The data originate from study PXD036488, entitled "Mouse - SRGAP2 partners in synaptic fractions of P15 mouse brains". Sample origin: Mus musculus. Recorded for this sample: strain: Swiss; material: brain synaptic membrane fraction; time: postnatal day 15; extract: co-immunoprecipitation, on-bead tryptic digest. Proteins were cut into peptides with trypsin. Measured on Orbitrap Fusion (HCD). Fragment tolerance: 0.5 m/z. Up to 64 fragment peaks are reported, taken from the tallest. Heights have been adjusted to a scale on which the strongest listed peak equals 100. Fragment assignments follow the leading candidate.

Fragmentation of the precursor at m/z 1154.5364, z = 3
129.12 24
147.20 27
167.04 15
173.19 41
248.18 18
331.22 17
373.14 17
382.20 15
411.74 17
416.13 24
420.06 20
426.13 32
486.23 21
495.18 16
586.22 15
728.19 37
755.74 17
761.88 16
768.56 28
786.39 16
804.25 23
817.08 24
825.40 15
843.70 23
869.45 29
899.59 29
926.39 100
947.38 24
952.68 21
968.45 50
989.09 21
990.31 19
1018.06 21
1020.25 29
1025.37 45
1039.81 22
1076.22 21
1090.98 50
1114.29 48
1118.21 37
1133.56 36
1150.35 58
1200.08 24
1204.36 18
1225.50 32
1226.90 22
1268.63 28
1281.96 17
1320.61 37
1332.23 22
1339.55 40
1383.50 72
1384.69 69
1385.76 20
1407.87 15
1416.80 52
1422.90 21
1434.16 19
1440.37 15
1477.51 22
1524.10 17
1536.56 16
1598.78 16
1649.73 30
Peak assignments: 147.20 = y1 +K, 248.18 = y2 +T, 420.06 = y4 +AT, 768.56 = y7 +GQY, 869.45 = y8 +T, 926.39 = y9 +G, 1025.37 = y10 +V, 1225.50 = y12 +AE, 1383.50 = y14 +SA, 1416.80 = y26(2+), 373.14 = b4, 1339.55 = b13, 1649.73 = b15 +YM[+15.9949], 825.40 = b15(2+), 947.38 = b17(2+) +KD, 1039.81 = b19(2+) +SV, 1268.63 = b24(2+), 1440.37 = b28(2+), 129.12 = y1-18, 331.22 = y3-18, 426.13 = b5-18, 1598.78 = b31-18(2+), 173.19 = a2, 416.13 = a5, 1384.69 = y14 13C
Suggested sequence: SLDGASVSENHEIYM[+15.9949]KDSVSAAEVGTGQYATTK
Probability: 99%
PTMs: oxidation on M15
Calculated mass: 3460.5940 Da
Matched intensity: 46%
Backbone bonds with an ion: 15 of 32